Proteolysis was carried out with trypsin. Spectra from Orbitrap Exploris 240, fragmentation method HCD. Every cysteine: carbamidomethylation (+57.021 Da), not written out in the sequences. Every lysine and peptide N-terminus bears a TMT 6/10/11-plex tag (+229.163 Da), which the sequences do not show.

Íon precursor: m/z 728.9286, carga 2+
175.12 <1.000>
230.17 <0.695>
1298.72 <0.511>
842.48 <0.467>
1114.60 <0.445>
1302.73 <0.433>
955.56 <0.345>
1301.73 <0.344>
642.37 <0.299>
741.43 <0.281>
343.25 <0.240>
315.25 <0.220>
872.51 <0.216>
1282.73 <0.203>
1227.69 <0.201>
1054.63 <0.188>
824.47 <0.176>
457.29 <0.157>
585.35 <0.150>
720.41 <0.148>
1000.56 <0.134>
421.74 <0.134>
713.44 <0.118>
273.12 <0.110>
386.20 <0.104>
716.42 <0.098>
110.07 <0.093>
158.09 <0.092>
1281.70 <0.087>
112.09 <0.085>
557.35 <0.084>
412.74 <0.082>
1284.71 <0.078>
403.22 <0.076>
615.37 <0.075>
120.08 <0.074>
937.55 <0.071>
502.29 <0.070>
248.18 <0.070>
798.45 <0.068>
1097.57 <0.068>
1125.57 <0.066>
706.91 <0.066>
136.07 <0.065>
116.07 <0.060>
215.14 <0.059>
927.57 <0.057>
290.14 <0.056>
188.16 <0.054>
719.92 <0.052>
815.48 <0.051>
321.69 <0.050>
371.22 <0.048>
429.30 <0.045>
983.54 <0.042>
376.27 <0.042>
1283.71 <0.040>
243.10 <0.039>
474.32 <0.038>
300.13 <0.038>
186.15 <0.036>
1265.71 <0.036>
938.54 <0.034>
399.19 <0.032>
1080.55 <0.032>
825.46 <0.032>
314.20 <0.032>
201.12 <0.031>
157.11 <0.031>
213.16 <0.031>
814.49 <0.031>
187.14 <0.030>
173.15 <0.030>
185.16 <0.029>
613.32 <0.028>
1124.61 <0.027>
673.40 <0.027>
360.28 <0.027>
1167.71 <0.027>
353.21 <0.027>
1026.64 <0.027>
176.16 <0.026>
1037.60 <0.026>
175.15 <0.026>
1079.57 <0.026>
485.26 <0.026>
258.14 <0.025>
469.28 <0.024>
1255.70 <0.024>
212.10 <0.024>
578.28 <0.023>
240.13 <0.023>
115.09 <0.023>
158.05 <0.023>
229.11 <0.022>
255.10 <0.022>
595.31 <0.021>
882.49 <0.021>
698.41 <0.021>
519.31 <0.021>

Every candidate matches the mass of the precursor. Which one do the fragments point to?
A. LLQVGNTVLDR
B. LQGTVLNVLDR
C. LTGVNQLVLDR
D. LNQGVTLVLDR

Candidate D. b and y ions matched to peaks: 9 for A, 9 for B, 11 for C and 19 for D.

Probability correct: 0.99
Fragment ions: 112.09: imm. R-NH3; 157.11: y1-H2O; 158.09: y1-NH3; 175.12: y1; 185.16: internal LV-CO; 187.14: internal TL-CO; 201.12: internal VT; 213.16: internal LV; 215.14: internal TL; 229.11: internal LD; 230.17: cleaved tag; 240.13: internal GVT-H2O; 243.10: internal NQ; 258.14: internal GVT; 273.12: y2-NH3; 290.14: y2; 300.13: internal NQG; 314.20: internal VTL; 315.25: a1; 343.25: b1; 371.22: internal GVTL; 386.20: y3-NH3; 399.19: internal NQGV; 403.22: y3; 429.30: a2; 457.29: b2; 485.26: y4-NH3; 502.29: y4; 557.35: a3; 585.35: b3; 615.37: y5; 642.37: b4; 698.41: y6-H2O; 713.44: a5; 716.42: y6; 719.92: precursor-H2O^2; 720.41: precursor-NH3^2; 741.43: b5; 814.49: a6; 815.48: y7; 824.47: b6-H2O; 825.46: b6-NH3; 842.48: b6; 872.51: y8; 927.57: a7; 937.55: b7-H2O; 938.54: b7-NH3; 955.56: b7; 983.54: y9-NH3; 1000.56: y9; 1026.64: a8; 1037.60: b8-NH3; 1054.63: b8; 1097.57: y10-NH3; 1114.60: y10; 1167.71: b9; 1265.71: b10-NH3; 1282.73: b10